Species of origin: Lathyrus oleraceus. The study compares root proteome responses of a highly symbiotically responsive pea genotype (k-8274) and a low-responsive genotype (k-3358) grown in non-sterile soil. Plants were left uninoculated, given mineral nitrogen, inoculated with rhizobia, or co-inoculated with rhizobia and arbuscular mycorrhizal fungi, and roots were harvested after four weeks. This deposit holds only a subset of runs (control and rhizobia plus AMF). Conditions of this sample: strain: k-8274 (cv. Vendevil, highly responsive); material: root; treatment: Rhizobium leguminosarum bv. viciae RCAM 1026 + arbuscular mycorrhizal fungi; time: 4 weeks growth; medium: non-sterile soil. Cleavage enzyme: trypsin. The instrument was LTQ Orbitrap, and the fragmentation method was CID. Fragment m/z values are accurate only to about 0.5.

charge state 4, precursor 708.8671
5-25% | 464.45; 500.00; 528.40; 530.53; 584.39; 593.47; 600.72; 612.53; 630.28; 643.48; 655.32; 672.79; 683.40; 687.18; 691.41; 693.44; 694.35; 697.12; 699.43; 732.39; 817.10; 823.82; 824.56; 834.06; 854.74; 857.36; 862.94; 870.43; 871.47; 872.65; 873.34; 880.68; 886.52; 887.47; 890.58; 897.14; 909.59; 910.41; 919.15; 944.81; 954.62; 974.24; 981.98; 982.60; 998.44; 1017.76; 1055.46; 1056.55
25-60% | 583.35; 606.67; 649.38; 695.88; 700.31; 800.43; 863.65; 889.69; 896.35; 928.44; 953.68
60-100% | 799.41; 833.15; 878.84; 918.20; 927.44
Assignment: AKANSEATLGTYKGASNLGAGASESLHVK
Est. probability: 99%
Modified residues: none | Elemental formula: C120H198N36O43 | Precursor mass error: -0.7 ppm | Intensity explained: 52% | Bonds covered: 11 of 28 | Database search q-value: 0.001 | Measured neutral mass: 2831.439 Da | Order not shown by the fragments: A1-K2, A3-L9, G10-A15, S16-N17, S23-E24, S25-V28
Ions assigned:
- 583.35: y5
- 584.39: y5 iso1
- 655.32: b7-17 or b21^3
- 732.39: b15^2
- 799.41: y7
- 800.43: y7 iso1
- 833.15: b17^2
- 870.43: y8
- 871.47: y8 iso1
- 878.84: y27^3
- 889.69: b18^2
- 896.35: b28^3
- 918.20: b19^2
- 927.44: y9
- 928.44: y9 iso1
- 953.68: b20^2
- 974.24: y20^2
- 981.98: b21^2
- 998.44: y10
- 1017.76: b22^2
- 1055.46: y11
- 1056.55: y11 iso1